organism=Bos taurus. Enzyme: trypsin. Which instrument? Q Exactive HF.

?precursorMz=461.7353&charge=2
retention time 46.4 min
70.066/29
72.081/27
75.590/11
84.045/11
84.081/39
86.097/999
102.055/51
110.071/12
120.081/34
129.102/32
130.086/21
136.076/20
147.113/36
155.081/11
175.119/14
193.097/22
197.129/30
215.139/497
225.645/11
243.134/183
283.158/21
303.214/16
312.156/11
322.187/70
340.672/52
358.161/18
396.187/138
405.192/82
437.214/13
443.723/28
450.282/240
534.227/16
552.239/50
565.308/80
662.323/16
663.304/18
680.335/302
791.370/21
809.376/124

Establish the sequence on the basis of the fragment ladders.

Precursor (2+) at m/z 461.7353: neutral mass 921.456 Da.

y-ion series, C-terminus onward, starting at 19.018 (water plus a proton):
y1 147.113: +128.095 = K
y2 303.214: +156.101 = R
y3 450.282: +147.068 = F
y4 565.308: +115.026 = D
y5 680.335: +115.027 = D
y6 809.376: +129.041 = E
From the end of the y ladder to the whole peptide (MH+): 113.09 = L/I

b ions in order from the N-terminus, measured from a proton (1.007):
b2 243.134: +242.127 = a gap, perhaps E + L/I, or K + N
b3 358.161: +115.027 = D

The spectrum matches LEDDFRK, whose calculated mass is 921.456 Da. Telling L from I takes more than these masses.

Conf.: very high, 99%
Fragment annotation:
m/z 86.097: imm. L/I
m/z 215.139: a2
m/z 680.335: y5
m/z 450.282: y3
m/z 243.134: b2
m/z 396.187: y6-H2O(2+)
m/z 809.376: y6
m/z 405.192: y6(2+)
m/z 565.308: y4
m/z 340.672: y5(2+)
m/z 102.055: imm. E
m/z 84.081: imm. K-NH3
m/z 147.113: y1
m/z 120.081: imm. F
m/z 129.102: y1-H2O
m/z 791.370: y6-H2O
m/z 130.086: y1-NH3
m/z 283.158: y4(2+)
m/z 663.304: y5-NH3
m/z 358.161: b3
m/z 534.227: int. DDFR
m/z 662.323: y5-H2O
m/z 303.214: y2
m/z 84.045: imm. E-H2O